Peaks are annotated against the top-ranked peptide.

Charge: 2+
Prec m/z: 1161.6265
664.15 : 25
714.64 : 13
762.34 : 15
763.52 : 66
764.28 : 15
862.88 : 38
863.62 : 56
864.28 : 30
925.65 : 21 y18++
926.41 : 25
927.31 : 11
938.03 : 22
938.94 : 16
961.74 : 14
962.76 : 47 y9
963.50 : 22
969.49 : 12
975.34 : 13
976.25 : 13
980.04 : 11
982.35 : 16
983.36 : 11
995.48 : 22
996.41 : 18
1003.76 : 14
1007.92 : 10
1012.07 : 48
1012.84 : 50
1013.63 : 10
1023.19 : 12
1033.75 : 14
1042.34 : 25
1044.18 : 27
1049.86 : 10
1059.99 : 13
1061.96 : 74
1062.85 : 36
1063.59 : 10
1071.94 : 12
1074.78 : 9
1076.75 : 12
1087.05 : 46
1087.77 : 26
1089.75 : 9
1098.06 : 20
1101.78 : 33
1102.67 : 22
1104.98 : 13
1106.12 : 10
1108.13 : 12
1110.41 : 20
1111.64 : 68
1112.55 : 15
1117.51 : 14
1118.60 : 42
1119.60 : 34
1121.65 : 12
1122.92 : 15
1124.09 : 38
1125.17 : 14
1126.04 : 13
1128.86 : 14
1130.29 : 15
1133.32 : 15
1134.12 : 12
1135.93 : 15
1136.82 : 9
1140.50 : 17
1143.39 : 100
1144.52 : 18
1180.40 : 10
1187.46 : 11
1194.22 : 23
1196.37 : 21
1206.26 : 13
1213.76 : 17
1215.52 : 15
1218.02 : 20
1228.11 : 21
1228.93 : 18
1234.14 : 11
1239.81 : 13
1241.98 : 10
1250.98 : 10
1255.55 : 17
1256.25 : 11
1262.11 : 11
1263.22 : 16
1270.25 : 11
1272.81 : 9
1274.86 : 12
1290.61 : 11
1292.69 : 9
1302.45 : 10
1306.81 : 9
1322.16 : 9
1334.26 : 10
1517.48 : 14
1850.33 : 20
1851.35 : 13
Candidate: YPIVPGHEIVGVVTEVGSNVTR
How sure: 0.85
Could also be: none in contention
Modifications: none; Elemental formula: C104H168N28O32; Monoisotopic mass: 2321.2379 Da; Share of listed intensity explained: 3%; Cleavages seen: 2 of 21; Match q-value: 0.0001; Observed mass: 2321.238 Da; Order taken from the database: Y1-V4, P5-V13, T14-R22

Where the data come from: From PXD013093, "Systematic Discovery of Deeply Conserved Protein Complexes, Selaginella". Organism(s): Selaginella moellendorffii. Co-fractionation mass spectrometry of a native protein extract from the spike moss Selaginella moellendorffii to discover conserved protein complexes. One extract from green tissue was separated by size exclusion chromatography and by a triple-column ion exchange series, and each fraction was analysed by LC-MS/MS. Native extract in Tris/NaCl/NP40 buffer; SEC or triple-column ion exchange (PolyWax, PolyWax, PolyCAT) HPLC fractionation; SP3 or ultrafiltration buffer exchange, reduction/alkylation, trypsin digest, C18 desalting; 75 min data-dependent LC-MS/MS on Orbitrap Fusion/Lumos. Recorded for this sample: run type: fraction series; material: green tissue; extract: native protein extract, size exclusion chromatography; fraction: SEC fraction 26. The peptides come from proteins digested with trypsin. Instrument of acquisition: Orbitrap Fusion Lumos. Fragment tolerance: 0.5 m/z.